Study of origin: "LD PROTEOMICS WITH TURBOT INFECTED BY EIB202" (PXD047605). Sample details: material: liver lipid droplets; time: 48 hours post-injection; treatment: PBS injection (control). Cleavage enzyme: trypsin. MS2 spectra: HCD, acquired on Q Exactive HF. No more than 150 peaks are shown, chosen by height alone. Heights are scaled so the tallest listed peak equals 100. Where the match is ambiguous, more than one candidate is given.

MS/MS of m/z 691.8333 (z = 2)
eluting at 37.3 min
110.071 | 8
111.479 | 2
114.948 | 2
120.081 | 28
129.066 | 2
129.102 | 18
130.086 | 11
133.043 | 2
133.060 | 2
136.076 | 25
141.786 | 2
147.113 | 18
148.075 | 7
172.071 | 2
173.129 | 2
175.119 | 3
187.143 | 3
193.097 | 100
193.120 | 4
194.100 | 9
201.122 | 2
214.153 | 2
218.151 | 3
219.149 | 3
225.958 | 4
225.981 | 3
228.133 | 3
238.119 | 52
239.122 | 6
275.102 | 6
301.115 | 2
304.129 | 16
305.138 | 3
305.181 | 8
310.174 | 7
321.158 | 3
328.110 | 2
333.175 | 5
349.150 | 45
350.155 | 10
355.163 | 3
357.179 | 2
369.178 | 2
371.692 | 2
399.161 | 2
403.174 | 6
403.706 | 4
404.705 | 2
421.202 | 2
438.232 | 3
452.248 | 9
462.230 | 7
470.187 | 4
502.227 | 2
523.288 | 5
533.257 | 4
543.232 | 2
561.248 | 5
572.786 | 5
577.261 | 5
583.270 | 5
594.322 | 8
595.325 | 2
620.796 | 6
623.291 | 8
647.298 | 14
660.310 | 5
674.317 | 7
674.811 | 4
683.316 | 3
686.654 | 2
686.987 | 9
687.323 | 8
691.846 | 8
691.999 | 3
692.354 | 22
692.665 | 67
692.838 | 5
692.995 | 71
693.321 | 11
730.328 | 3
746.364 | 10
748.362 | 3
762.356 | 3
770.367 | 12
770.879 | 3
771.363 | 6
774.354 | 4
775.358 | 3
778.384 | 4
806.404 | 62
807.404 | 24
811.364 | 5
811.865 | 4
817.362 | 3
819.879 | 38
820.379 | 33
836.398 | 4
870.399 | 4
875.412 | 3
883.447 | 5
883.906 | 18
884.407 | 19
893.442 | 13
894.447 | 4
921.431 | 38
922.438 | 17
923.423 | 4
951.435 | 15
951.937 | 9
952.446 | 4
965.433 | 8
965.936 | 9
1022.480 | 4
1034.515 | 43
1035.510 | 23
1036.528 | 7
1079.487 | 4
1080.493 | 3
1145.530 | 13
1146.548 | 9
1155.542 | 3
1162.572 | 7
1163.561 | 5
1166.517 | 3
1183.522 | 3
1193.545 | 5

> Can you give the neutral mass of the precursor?
Using (m/z − 1.00728) × 2, the mass is 1381.652 Da.

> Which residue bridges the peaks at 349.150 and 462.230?
The gap amounts to 113.080; the matching residue is leucine or isoleucine (L/I) at residue mass 113.084.

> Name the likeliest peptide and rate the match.
1) [Carbamidomethyl]-YQIDPDAAFSAK - probable

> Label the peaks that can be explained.
immonium F: 120.081
y1-H2O: 129.102
y1-NH3: 130.086
immonium Y: 136.076
y1: 147.113
a1: 193.097
a1+i: 194.100
y2-NH3: 201.122
y2: 218.151
y3: 305.181
a2: 321.158
b2: 349.150
b2+i: 350.155
int. PDAA: 355.163
int. QID: 357.179
y8^2: 403.706
y4: 452.248
b3: 462.230
int. PDAAF: 502.227
y5: 523.288
y11-H2O^2: 572.786
b4: 577.261
y6: 594.322
y6+i: 595.325
b5: 674.317
prec-NH3^2: 683.316
y8: 806.404
y8+i: 807.404
y9: 921.431
y9+i: 922.438
y10: 1034.515
y10+i: 1035.510
y11: 1162.572

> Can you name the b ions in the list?
b2, b3, b4 and b5.

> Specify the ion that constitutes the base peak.
Ion a1 is the peak at m/z 193.097: the first residue (Y), charge 1+, minus CO.

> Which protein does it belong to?
Non-selective voltage-gated ion channel VDAC1 (F2P81_008927, A0A6A4SXD0), residues 320 to 331 (not unique: other genes encoding it, 1).

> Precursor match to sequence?
Computed m/z 691.8330, giving +0.5 ppm error.